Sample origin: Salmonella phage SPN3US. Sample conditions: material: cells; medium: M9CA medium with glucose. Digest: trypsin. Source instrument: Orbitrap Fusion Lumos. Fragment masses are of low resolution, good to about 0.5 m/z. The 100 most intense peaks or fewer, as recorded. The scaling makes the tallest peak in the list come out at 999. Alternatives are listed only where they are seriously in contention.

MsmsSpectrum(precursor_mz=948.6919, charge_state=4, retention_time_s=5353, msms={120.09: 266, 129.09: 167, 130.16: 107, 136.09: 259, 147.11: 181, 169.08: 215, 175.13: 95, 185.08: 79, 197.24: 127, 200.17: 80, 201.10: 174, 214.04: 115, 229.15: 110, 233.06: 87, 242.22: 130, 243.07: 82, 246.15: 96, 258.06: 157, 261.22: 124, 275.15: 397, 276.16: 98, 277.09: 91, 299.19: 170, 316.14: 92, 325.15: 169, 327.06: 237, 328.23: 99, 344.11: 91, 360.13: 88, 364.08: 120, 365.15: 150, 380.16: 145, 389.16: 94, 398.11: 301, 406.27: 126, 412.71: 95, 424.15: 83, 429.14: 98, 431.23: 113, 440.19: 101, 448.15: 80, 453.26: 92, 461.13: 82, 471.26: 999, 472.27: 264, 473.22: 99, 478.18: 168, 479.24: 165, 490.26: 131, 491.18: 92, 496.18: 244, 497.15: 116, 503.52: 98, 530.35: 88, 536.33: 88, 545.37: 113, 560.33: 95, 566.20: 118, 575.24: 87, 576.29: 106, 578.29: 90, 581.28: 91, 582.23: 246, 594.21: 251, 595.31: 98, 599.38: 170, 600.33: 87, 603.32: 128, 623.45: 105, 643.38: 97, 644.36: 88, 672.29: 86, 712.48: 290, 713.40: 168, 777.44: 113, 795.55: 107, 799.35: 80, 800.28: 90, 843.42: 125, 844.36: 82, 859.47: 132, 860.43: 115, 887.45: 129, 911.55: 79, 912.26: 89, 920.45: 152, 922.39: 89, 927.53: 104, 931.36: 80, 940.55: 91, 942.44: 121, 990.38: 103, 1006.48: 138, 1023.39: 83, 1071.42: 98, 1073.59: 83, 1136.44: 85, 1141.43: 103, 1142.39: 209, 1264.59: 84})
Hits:
* YSM(ox)PVPMMNIINGGEHADNNVDIQEFM(ox)IQPVGAK (prob. 0.30)
* YSMPVPMM(ox)NIINGGEHADNNVDIQEFM(ox)IQPVGAK (prob. 0.20)
* YSMPVPM(ox)MNIINGGEHADNNVDIQEFM(ox)IQPVGAK (prob. 0.15)
* YSM(ox)PVPMM(ox)NIINGGEHADNNVDIQEFMIQPVGAK (prob. 0.10)
Observed mass: 3790.738 Da
Ion assignments, taking the likeliest candidate: 147.11 (y1) | 275.15 (y3) | 471.26 (y5) | 599.38 (y6) | 712.48 (y7) | 859.47 (y8) | 1006.48 (y9) | 1071.42 (y19(2+)) | 398.11 (b3) | 594.21 (b5) | 129.09 (y1-18) | 200.17 (y2-18) | 201.10 (y2-17) | 453.26 (y5-18) | 233.06 (b2-18) | 380.16 (b3-18) | 120.09 (Imm-F) | 136.09 (Imm-Y) | 472.27 (y5 M+1) | 595.31 (b5 M+1) | 600.33 (y6 M+1) | 713.40 (y7 M+1)